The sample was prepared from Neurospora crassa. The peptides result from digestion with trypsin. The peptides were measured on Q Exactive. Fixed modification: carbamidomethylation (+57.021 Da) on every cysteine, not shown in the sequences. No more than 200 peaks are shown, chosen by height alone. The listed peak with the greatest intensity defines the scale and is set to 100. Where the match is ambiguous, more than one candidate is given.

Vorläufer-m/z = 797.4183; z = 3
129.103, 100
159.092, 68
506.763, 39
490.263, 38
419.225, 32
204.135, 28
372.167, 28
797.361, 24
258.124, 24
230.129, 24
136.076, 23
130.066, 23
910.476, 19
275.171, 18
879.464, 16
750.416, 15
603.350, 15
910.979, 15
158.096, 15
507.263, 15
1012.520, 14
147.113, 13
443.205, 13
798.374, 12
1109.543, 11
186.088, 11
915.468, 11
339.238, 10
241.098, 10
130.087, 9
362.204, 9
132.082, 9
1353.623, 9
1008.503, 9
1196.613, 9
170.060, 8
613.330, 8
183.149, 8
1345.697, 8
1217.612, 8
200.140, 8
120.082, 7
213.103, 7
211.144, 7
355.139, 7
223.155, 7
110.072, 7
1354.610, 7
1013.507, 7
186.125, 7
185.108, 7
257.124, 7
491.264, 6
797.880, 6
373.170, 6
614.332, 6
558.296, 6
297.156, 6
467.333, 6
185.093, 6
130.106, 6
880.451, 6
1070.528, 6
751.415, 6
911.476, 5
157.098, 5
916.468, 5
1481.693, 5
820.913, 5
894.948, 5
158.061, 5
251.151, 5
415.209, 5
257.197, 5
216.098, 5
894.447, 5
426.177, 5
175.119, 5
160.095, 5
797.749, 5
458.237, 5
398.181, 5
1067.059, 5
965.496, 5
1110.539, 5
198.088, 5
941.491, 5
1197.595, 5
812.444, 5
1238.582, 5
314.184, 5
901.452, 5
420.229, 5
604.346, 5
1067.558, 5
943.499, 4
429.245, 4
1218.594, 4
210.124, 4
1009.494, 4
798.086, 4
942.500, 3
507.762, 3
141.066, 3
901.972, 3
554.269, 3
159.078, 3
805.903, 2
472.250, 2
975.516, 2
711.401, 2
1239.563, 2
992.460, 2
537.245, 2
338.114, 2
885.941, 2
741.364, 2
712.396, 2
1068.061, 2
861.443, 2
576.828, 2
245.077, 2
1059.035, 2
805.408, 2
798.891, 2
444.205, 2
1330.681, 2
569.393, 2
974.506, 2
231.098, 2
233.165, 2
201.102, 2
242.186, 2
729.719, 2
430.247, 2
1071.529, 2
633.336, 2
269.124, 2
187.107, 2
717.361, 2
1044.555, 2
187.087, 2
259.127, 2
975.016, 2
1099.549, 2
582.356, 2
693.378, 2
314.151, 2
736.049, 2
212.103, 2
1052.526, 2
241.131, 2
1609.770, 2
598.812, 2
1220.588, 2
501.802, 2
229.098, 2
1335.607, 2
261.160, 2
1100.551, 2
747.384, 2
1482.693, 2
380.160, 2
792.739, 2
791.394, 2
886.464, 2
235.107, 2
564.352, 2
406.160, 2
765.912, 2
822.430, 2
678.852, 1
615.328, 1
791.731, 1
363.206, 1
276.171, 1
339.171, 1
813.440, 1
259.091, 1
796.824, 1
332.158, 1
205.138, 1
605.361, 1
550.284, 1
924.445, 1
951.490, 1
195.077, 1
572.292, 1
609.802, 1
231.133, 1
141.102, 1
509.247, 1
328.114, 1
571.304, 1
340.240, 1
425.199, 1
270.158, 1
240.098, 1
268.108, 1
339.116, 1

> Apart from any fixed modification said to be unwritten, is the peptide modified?
No modifications to list.

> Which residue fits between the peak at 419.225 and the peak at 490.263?
Observed 71.038, residue mass 71.037, matched to alanine (A).

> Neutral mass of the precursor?
(m/z − 1.00728) × 3 = 2389.233 Da.

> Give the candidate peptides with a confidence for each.
WANAKPLKKDETEEFIAGSAGK (prob. 99%)

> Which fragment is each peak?
120.082 Imm-F; 129.103 y1-H2O; 130.087 y1-NH3; 130.106 y1-H2O iso1; 141.066 int(SA-H2O); 147.113 y1; 159.078 int(SA); 159.092 Imm-W; 160.095 Imm-W iso1; 183.149 int(PL-CO); 186.088 int(AN); 186.125 y2-H2O; 187.107 y2-NH3; 198.088 int(AGS-H2O); 200.140 int(AK); 204.135 y2; 205.138 y2 iso1; 211.144 int(PL); 216.098 int(AGS); 230.129 a2; 231.098 int(ET); 231.133 a2 iso1; 233.165 int(FI-CO); 242.186 int(LK); 245.077 int(DE); 257.124 int(ANA); 257.197 int(KK); 258.124 b2; 259.091 int(EE); 259.127 b2 iso1; 261.160 int(FI); 275.171 y3; 314.184 int(NAK); 339.238 int(KPL); 340.240 int(KPL) iso1; 355.139 b3-NH3; 362.204 y4; 363.206 y4 iso1; 372.167 b3; 373.170 int(KDE); 406.160 int(EEF); 415.209 a4; 419.225 y5; 420.229 y5 iso1; 425.199 b4-H2O; 426.177 b4-NH3; 443.205 b4; 444.205 b4 iso1; 467.333 int(KPLK); 472.250 y6-H2O; 490.263 y6; 491.264 y6 iso1; 554.269 b5-NH3; 571.304 b5; 576.828 b10^2; 603.350 y7; 711.401 int(PLKKDE); 741.364 y14^2; 747.384 b13-H2O^2; 750.416 y8; 751.415 y8 iso1; 805.408 y15^2; 805.903 y15^2 iso1; 820.913 b14^2; 861.443 y9-H2O; 879.464 y9; 885.941 b15-NH3^2; 894.447 b15^2; 894.948 b15^2 iso1; 901.972 y17-NH3^2; 910.476 y17^2; 910.979 y17^2 iso1; 911.476 y17^2 iso2; 1008.503 y10; 1067.059 y20^2; 1067.558 y20^2 iso1; 1068.061 y20^2 iso2; 1109.543 y11; 1110.539 y11 iso1; 1220.588 y12-H2O; 1238.582 y12; 1335.607 y13-H2O; 1353.623 y13; 1481.693 y14; 1482.693 y14 iso1